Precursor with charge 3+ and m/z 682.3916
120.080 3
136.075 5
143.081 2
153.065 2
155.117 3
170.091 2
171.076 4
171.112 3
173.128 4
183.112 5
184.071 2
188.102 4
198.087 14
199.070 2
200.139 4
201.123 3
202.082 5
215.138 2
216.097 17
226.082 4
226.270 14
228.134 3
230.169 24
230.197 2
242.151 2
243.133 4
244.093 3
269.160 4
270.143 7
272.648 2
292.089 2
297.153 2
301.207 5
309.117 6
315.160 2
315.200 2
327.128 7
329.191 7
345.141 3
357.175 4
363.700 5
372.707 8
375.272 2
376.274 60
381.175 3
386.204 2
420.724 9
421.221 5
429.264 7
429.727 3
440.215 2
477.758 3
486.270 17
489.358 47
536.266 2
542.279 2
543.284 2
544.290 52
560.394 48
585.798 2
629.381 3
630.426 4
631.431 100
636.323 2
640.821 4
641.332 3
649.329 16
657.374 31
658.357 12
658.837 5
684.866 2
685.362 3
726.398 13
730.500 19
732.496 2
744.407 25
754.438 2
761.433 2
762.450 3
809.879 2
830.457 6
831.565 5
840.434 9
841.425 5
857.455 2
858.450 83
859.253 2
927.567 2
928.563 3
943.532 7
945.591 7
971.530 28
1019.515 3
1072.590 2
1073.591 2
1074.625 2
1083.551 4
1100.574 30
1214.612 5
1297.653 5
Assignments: 631.431 [y4] | 858.450 [b6] | 376.274 [y1] | 544.290 [b3] | 560.394 [y3] | 489.358 [y2] | 657.374 [b4] | 1100.574 [b8] | 971.530 [b7] | 744.407 [b5] | 230.169 [cleaved tag] | 730.500 [y5] | 216.097 [int. NT] | 198.087 [int. NT-H2O] | 726.398 [b5-H2O] | 840.434 [b6-H2O] | 327.128 [int. ENT-H2O] | 945.591 [y7] | 429.264 [b2] | 943.532 [a7] | 830.457 [a6] | 1297.653 [b10-H2O] | 841.425 [b6-NH3] | 202.082 [int. SN] | 301.207 [b1] | 1214.612 [b9] | 183.112 [int. LS-H2O] | 188.102 [int. NT-CO] | 1083.551 [b8-NH3] | 200.139 [int. NL-CO] | 357.175 [int. QDL] | 173.128 [int. LS-CO] | 243.133 [int. LE] | 228.134 [int. NL] | 629.381 [a4] | 244.093 [int. QD] | 201.123 [int. LS] | 928.563 [y7-NH3] | 171.112 [int. VA] | 345.141 [int. ENT] | 242.151 [int. VAA] | 215.138 [int. LE-CO] | 143.081 [int. AA] | 184.071 [int. SN-H2O] | 1074.625 [y8] | 386.204 [int. NTVA]
First choice: (tmt)-AQDLSNLENTVAALK(tmt)
ID confidence: secure
Mods: a TMT 6/10/11-plex tag on the N-terminus and a TMT 6/10/11-plex tag on K15; Cleavages seen: 14 of 14; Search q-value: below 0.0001; Protein match: Leucine zipper transcription factor-like protein 1 (LZTFL1, Q9NQ48); Observed mass: 2044.153 Da; Residues whose order the peaks leave open: none

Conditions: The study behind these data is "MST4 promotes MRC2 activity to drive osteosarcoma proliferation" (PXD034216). Sample source (organism): Homo sapiens. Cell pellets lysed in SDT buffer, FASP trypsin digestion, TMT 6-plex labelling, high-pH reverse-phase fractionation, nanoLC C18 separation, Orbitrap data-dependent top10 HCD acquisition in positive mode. Sample conditions: strain: SaOS-2; material: osteosarcoma cells; tmt mix: MST4 overexpression and empty vector control, three replicates each. The peptides come from proteins digested with trypsin. Fragment spectra were generated by HCD and measured on Orbitrap Fusion.